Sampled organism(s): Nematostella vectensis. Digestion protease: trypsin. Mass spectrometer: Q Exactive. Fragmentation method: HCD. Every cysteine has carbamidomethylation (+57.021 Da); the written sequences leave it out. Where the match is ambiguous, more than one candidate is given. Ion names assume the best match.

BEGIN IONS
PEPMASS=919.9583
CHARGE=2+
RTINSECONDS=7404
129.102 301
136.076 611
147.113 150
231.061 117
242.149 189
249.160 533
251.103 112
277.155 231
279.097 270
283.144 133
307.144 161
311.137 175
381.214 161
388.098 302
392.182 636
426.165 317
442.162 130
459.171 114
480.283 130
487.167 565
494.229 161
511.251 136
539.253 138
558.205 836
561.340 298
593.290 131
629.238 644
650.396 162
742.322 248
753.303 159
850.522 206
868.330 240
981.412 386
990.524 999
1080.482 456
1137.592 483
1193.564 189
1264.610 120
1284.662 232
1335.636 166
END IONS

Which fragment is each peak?
y1 +K = 147.113 | y3 +AY = 381.214 | y4 +V = 480.283 | y9 = 990.524 | y10 +F = 1137.592 | y11 +F = 1284.662 | b2 +LY = 277.155 | b3 +D = 392.182 | y1-H2O = 129.102 | a2 = 249.160 | int(DYF) = 426.165 | int(YDY) = 442.162 | int(PENGL) = 511.251 | immonium Y = 136.076

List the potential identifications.
LYDYFFPENGLVAYK (very strong, 99%)

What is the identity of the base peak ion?
m/z 990.524 is due to y9, that is, the last 9 residues (PENGLVAYK), charge 1+.